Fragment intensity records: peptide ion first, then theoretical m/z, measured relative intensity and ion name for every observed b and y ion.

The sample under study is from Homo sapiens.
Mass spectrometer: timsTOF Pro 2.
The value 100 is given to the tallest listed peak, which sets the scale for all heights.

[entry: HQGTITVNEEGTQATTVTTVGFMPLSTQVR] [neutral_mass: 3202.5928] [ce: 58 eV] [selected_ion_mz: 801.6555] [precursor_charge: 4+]
idx,m/z,relative abundance (%),ion
1,266.125,22,b2+
2,274.187,16,y2+
3,323.146,27,b3+
4,400.735,40,y7++
5,402.246,7,y3+
6,424.194,27,b4+
7,490.743,32,b9++
8,503.294,43,y4+
9,537.278,37,b5+
10,590.326,13,y5+
11,634.299,19,b12++
12,638.326,20,b6+
13,668.358,10,y12++
14,698.329,13,b13++
15,703.410,45,y6+
16,737.394,43,b7+
17,800.462,100,y7+
18,851.437,14,b8+
19,931.503,21,y8+
20,980.480,17,b9+
21,1063.522,9,b21++
22,1078.571,17,y9+
23,1109.522,21,b10+
24,1135.593,18,y10+
25,1166.544,11,b11+
26,1234.661,13,y11+
27,1267.591,20,b12+
28,1335.709,16,y12+
29,1390.710,6,y26++
30,1395.650,21,b13+
31,1436.757,13,y13+
32,1466.687,15,b14+
33,1535.825,15,y14+

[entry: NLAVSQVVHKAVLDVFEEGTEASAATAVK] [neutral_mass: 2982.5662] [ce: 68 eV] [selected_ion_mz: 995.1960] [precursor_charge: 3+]
idx,m/z,relative abundance (%),ion
1,228.134,14,b2+
2,246.181,45,y2+
3,299.171,100,b3+
4,317.218,35,y3+
5,398.240,98,b4+
6,418.266,68,y4+
7,485.272,52,b5+
8,489.303,38,y5+
9,560.340,47,y6+
10,613.330,52,b6+
11,647.372,41,y7+
12,712.399,32,b7+
13,718.409,38,y8+
14,737.922,45,b14++
15,811.467,38,b8+
16,847.452,8,y9+
17,948.500,45,y10+
18,948.526,38,b9+
19,1005.521,69,y11+
20,1076.621,40,b10+
21,1134.564,48,y12+
22,1147.658,68,b11+
23,1246.727,32,b12+
24,1263.606,36,y13+
25,1359.811,9,b13+
26,1410.675,8,y14+
27,1474.838,18,b14+
28,1509.743,44,y15+
29,1573.906,38,b15+
30,1624.770,34,y16+
31,1836.923,8,y18+
32,1907.960,20,y19+

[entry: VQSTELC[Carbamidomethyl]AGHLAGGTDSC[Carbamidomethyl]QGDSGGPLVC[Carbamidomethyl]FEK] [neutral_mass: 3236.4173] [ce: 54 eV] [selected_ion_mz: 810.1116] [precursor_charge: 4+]
idx,m/z,relative abundance (%),ion
1,276.155,71,y2+
2,315.166,20,b3+
3,423.224,50,y3+
4,583.254,62,y4+
5,634.309,69,b12++
6,682.323,100,y5+
7,691.330,88,b14++
8,795.407,50,y6+
9,820.856,38,y15++
10,892.460,75,y7+
11,949.481,9,y8+
12,1006.503,68,y9+
13,1015.439,69,b20++
14,1083.489,84,b10+
15,1093.535,38,y10+
16,1175.015,62,y23++
17,1196.573,93,b11+
18,1208.562,18,y11+
19,1210.534,52,y24++
20,1265.583,45,y12+
21,1267.610,35,b12+
22,1324.631,38,b13+
23,1393.642,34,y13+

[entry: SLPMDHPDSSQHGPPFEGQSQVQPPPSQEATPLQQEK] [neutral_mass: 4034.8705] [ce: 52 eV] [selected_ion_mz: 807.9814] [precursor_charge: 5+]
idx,m/z,relative abundance (%),ion
1,371.708,74,y6++
2,422.232,70,y7++
3,532.273,87,y4+
4,544.244,40,b5+
5,645.357,58,y5+
6,678.344,80,y12++
7,681.302,57,b6+
8,695.296,64,b13++
9,726.870,71,y13++
10,742.409,90,y6+
11,775.396,52,y14++
12,792.349,33,b15++
13,843.457,49,y7+
14,865.883,73,b16++
15,893.382,30,b8+
16,914.494,30,y8+
17,958.915,100,b18++
18,1022.945,79,b19++
19,1043.537,71,y9+
20,1066.461,52,b20++
21,1130.490,53,b21++
22,1180.024,36,b22++
23,1195.505,53,b11+
24,1332.564,33,b12+
25,1355.680,38,y12+
26,1389.585,46,b13+
27,1549.786,44,y14+

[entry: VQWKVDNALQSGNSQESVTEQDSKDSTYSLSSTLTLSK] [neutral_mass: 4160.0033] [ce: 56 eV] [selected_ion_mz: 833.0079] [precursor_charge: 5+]
idx,m/z,relative abundance (%),ion
1,234.145,100,y2+
2,347.229,34,y3+
3,378.706,40,b6++
4,414.214,63,b3+
5,448.277,99,y4+
6,471.246,22,b8++
7,542.309,45,b4+
8,561.361,66,y5+
9,641.377,47,b5+
10,662.408,54,y6+
11,663.844,48,b12++
12,749.440,50,y7+
13,756.404,31,b6+
14,764.381,22,b14++
15,815.930,44,y15++
16,836.472,58,y8+
17,859.446,93,y16++
18,870.447,44,b7+
19,916.960,42,y17++
20,936.448,22,b17++
21,941.484,37,b8+
22,949.556,19,y9+
23,1036.589,30,y10+
24,1054.568,38,b9+
25,1096.034,49,y20++
26,1182.627,44,b10+
27,1199.652,5,y11+
28,1253.606,24,y23++
29,1300.699,37,y12+
30,1326.680,22,b12+
31,1387.731,12,y13+
32,1502.758,28,y14+
33,1527.755,22,b14+
34,1610.771,16,y30++
35,1717.885,35,y16+
36,1832.912,24,y17+

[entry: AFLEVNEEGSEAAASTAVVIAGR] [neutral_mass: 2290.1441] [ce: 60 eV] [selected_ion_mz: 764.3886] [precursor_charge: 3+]
idx,m/z,relative abundance (%),ion
1,303.178,84,y3+
2,416.262,54,y4+
3,461.239,97,b4+
4,515.330,50,y5+
5,614.398,59,y6+
6,685.436,73,y7+
7,786.483,36,y8+
8,803.393,100,b7+
9,873.515,29,y9+
10,944.552,64,y10+
11,1015.589,18,y11+
12,1086.627,54,y12+

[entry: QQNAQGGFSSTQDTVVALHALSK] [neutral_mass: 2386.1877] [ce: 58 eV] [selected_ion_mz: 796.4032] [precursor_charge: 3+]
idx,m/z,relative abundance (%),ion
1,347.229,76,y3+
2,371.167,30,b3+
3,418.266,21,y4+
4,442.204,41,b4+
5,555.325,100,y5+
6,570.263,26,b5+
7,627.285,25,b6+
8,668.409,43,y6+
9,684.306,51,b7+
10,739.446,69,y7+
11,831.374,41,b8+
12,838.515,76,y8+
13,918.406,28,b9+
14,937.583,36,y9+
15,1005.438,22,b10+
16,1038.631,51,y10+
17,1106.486,30,b11+
18,1153.658,31,y11+
19,1281.716,56,y12+
20,1469.796,9,y14+
21,1556.828,37,y15+

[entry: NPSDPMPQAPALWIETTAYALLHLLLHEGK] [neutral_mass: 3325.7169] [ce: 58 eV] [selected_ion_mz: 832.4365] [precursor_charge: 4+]
idx,m/z,relative abundance (%),ion
1,414.162,76,b4+
2,511.215,49,b5+
3,642.255,100,b6+
4,696.404,50,y6+
5,809.488,68,y7+
6,938.404,57,b9+
7,946.547,50,y8+
8,1059.631,48,y9+
9,1106.494,49,b11+
10,1243.752,50,y11+
11,1406.815,61,y12+
12,1477.853,21,y13+
13,1679.948,8,y15+
14,1808.990,35,y16+
15,1922.075,18,y17+

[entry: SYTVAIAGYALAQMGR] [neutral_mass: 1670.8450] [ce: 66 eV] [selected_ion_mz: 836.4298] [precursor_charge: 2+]
idx,m/z,relative abundance (%),ion
1,251.103,65,b2+
2,352.150,36,b3+
3,491.239,47,y4+
4,562.277,29,y5+
5,675.361,41,y6+
6,746.398,26,y7+
7,909.461,27,y8+
8,966.483,100,y9+
9,1037.520,67,y10+
10,1150.604,34,y11+
11,1221.641,56,y12+
12,1320.709,18,y13+
13,1421.757,11,y14+

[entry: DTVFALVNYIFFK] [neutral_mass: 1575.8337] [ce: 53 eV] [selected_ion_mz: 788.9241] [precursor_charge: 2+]
idx,m/z,relative abundance (%),ion
1,217.082,44,b2+
2,294.181,39,y2+
3,316.150,83,b3+
4,441.250,85,y3+
5,463.219,25,b4+
6,534.256,36,b5+
7,554.334,59,y4+
8,647.340,36,b6+
9,717.397,46,y5+
10,831.440,60,y6+
11,860.451,14,b8+
12,930.508,53,y7+
13,1023.515,25,b9+
14,1043.592,51,y8+
15,1114.630,100,y9+
16,1261.698,21,y10+
17,1360.766,45,y11+

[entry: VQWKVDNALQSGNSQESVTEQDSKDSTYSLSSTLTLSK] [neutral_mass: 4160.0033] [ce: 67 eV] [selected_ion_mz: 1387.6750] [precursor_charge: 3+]
idx,m/z,relative abundance (%),ion
1,414.214,57,b3+
2,448.277,81,y4+
3,542.309,54,b4+
4,641.377,44,b5+
5,749.440,55,y7+
6,756.404,37,b6+
7,836.472,48,y8+
8,859.446,64,y16++
9,870.447,58,b7+
10,936.448,37,b17++
11,941.484,69,b8+
12,949.556,85,y9+
13,980.989,72,y18++
14,1036.506,100,b19++
15,1036.589,53,y10+
16,1045.510,68,y19++
17,1054.568,53,b9+
18,1096.034,34,y20++
19,1145.568,52,y21++
20,1182.627,56,b10+
21,1189.084,43,y22++
22,1199.652,48,y11+
23,1222.570,52,b22++
24,1266.086,62,b23++
25,1317.635,48,y24++
26,1326.680,40,b12+
27,1361.151,50,y25++
28,1387.647,77,b25++
29,1387.731,57,y13+
30,1418.172,40,y26++
31,1431.163,84,b26++
32,1446.683,42,y27++
33,1481.687,48,b27++
34,1490.199,51,y28++
35,1502.758,28,y14+
36,1554.229,69,y29++
37,1610.771,44,y30++
38,1646.289,63,y31++
39,1703.311,56,y32++
40,1717.885,18,y16+
41,1784.856,28,b16+
42,1810.358,53,y34++
43,1832.912,44,y17+
44,1857.374,41,b34++
45,1967.445,71,y36++
46,1970.957,34,b18+

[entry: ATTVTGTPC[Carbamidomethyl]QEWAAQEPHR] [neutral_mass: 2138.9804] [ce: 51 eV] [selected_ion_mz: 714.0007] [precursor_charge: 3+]
idx,m/z,relative abundance (%),ion
1,538.273,80,y4+
2,737.369,57,y6+
3,754.839,69,y12++
4,808.406,29,y7+
5,994.485,100,y8+
6,1123.528,43,y9+
7,1251.587,46,y10+
8,1508.670,33,y12+

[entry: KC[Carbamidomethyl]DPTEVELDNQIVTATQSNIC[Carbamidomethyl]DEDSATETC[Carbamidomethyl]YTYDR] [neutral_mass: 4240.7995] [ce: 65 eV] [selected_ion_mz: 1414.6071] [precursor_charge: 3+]
idx,m/z,relative abundance (%),ion
1,404.160,71,b3+
2,453.209,48,y3+
3,554.224,88,y8++
4,554.257,38,y4+
5,717.320,75,y5+
6,731.303,57,b6+
7,771.859,69,b13++
8,821.393,60,b14++
9,830.371,49,b7+
10,871.917,100,b15++
11,877.351,52,y6+
12,959.414,45,b8+
13,978.399,43,y7+
14,1065.505,89,b19++
15,1107.441,29,y8+
16,1164.455,43,y19++
17,1179.068,76,b21++
18,1187.525,41,b10+
19,1208.489,23,y9+
20,1279.526,32,y10+
21,1301.021,69,y22++
22,1301.568,74,b11+
23,1350.555,40,y23++
24,1366.558,56,y11+
25,1429.626,40,b12+
26,1438.632,24,b25++
27,1481.585,34,y12+
28,1482.148,21,b26++
29,1542.710,10,b13+
30,1568.190,75,b28++
31,1610.628,45,y13+
32,1641.779,30,b14+
33,1706.725,8,y29++
34,1725.654,10,y14+
35,1813.864,30,b16+
36,1885.685,8,y15+
37,1914.911,18,b17+
38,1998.769,37,y16+

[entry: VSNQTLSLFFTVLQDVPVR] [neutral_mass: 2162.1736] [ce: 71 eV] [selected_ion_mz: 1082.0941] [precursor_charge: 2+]
idx,m/z,relative abundance (%),ion
1,301.151,51,b3+
2,371.240,49,y3+
3,429.209,26,b4+
4,470.309,53,y4+
5,530.257,61,b5+
6,643.341,33,b6+
7,713.394,35,y6+
8,730.373,69,b7+
9,826.478,26,y7+
10,843.457,38,b8+
11,925.547,33,y8+
12,990.525,47,b9+
13,1026.594,49,y9+
14,1173.663,35,y10+
15,1320.731,62,y11+
16,1433.815,100,y12+
17,1520.847,33,y13+
18,1633.931,40,y14+
19,1693.880,25,b15+
20,1734.979,29,y15+
21,1863.037,28,y16+